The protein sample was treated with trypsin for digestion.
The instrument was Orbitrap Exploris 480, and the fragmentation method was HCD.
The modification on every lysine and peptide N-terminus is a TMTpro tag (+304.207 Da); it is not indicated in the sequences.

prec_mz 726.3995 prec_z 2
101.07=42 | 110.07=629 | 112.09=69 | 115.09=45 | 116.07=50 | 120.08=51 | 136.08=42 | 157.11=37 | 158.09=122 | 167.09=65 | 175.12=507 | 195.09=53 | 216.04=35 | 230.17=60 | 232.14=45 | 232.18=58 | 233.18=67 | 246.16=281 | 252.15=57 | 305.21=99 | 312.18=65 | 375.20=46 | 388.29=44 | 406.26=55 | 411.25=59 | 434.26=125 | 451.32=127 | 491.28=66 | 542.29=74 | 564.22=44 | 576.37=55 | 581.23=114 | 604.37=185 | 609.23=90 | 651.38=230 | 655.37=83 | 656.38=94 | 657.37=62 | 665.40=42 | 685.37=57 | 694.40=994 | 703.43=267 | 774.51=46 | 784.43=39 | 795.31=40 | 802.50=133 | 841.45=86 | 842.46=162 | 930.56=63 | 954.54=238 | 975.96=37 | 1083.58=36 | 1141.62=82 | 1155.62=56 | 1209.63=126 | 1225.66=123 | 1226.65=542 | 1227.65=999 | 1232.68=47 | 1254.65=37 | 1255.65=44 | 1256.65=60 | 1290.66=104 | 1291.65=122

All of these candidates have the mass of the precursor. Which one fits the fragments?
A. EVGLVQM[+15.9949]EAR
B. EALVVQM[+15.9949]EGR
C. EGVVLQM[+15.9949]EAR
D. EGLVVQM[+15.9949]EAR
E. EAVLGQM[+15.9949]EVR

Option D. The b and y ions that match come to 7 for A, 3 for B, 7 for C, 9 for D and 3 for E.

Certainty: secure, 99%
Ion assignments:
694.40 → parent-CH4SO 2+
175.12 → y1
246.16 → y2
703.43 → b4
954.54 → y9-CH4SO
604.37 → b3
802.50 → b5
434.26 → b1
158.09 → y1-NH3
305.21 → tag ion
112.09 → immonium R-NH3
491.28 → b2
930.56 → b6
685.37 → y6-CH4SO
576.37 → a3
406.26 → a1
375.20 → y3
774.51 → a5
101.07 → immonium Q
784.43 → y7-CH4SO
157.11 → y1-H2O